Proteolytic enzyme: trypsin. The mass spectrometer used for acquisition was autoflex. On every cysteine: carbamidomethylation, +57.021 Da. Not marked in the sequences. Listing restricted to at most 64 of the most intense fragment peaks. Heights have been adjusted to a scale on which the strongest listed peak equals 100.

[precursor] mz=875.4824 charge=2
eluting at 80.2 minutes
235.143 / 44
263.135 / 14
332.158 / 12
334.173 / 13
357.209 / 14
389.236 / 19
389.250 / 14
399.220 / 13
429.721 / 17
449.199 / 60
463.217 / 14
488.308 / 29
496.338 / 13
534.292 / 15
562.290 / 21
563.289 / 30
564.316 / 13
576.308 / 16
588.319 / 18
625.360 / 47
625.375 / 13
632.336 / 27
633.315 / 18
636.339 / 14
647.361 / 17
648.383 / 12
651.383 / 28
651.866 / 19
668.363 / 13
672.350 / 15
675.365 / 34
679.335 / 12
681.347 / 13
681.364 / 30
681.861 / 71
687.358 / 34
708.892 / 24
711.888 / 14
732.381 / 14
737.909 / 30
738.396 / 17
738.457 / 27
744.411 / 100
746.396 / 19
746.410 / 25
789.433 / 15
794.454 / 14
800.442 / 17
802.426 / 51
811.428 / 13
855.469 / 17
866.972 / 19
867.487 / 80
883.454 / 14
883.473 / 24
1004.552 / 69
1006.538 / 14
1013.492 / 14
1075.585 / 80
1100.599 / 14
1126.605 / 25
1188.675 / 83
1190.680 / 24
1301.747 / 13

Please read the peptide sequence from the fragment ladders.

The neutral mass calculated from the precursor m/z 875.4824 and charge 2+ is 1748.950 Da.

The y series is read from the C-terminus and starts from water plus a proton (19.018):
y(n) 389.236: +370.218 = a gap, left open
y(n) 488.308: +99.072 = V
y(n) 625.360: +137.052 = H
y(n) 738.457: +113.097 = L/I
y(n) 867.487: +129.030 = E
y(n) 1004.552: +137.065 = H
y(n) 1075.585: +71.033 = A
y(n) 1188.675: +113.090 = L/I
y(n) 1301.747: +113.072 = L/I
What remains between the final y ion and the whole peptide (MH+)? 448.21 = a gap, left open

b ions read from the N-terminal end; the starting point is a proton (1.007):
b2 263.135: +262.128 = perhaps V + Y (order unknown)
b3 334.173: +71.038 = A
b4 449.199: +115.026 = D
b5 562.290: +113.091 = L/I
b6 675.365: +113.075 = L/I
b7 746.410: +71.045 = A
b8 883.473: +137.063 = H

So far the sequence reads [262.128]ADLLAHELHV[370.218], with masses in place of the unread parts. Any L could be I.

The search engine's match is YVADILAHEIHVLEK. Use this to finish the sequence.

The gap of 262.128 is YV, calculated 262.132.
The gap of 370.218 is LEK, calculated 370.222.
Calculated mass 1748.946 Da; observed 1748.950 Da.

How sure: high
Peak annotations:
| m/z | ion |
|---|---|
| 389.24 | y3 |
| 488.31 | y4 |
| 625.36 | y5 |
| 738.46 | y6 |
| 867.49 | y7 |
| 1004.55 | y8 |
| 1075.59 | y9 |
| 1188.68 | y10 |
| 1301.75 | y11 |
| 651.38 | y11++ |
| 708.89 | y12++ |
| 744.41 | y13++ |
| 263.14 | b2 |
| 334.17 | b3 |
| 449.20 | b4 |
| 562.29 | b5 |
| 675.37 | b6 |
| 746.41 | b7 |
| 883.47 | b8 |
| 681.36 | b12++ |
| 737.91 | b13++ |
| 802.43 | b14++ |
| 672.35 | b12-H2O++ |
| 235.14 | a2 |
| 534.29 | a5 |
| 855.47 | a8 |
| 866.97 | p-NH3++ |
| 399.22 | int. VADI |